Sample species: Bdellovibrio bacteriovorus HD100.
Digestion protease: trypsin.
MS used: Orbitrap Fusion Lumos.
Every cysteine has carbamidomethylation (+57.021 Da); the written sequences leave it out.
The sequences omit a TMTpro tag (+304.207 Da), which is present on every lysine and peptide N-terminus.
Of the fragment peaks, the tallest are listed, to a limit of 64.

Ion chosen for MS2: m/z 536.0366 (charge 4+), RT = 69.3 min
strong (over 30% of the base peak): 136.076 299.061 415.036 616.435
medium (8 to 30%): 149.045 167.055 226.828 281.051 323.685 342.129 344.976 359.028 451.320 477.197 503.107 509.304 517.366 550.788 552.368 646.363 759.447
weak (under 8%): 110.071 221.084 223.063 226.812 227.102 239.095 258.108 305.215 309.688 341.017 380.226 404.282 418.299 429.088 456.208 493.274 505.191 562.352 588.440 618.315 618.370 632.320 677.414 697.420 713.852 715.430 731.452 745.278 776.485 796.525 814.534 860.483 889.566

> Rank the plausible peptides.
1. GFHIPEDYYYTK, 0.99

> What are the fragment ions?
Imm-H 110.071
Imm-Y 136.076
intact tag 305.215
b3++ 323.685
PED internal 342.129
b4++ 380.226
y1 451.320
b6++ 493.274
PEDY internal 505.191
b2 509.304
b7++ 550.788
y2 552.368
a3 618.370
b8++ 632.320
b3 646.363
y3-H2O 697.420
b9++ 713.852
y3 715.430
a4 731.452
b4 759.447
y4-H2O 860.483

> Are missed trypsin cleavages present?
Count: 0.

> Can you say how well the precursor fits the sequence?
The m/z calculates to 536.0354, so the error is +2.2 ppm.

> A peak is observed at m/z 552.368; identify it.
Peak at m/z 552.368, assigned y2: the last 2 residues (TK), charge 1+.

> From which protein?
Glycine cleavage system H protein (gcvH, A0A1Z3NBC6), residues 2 to 13.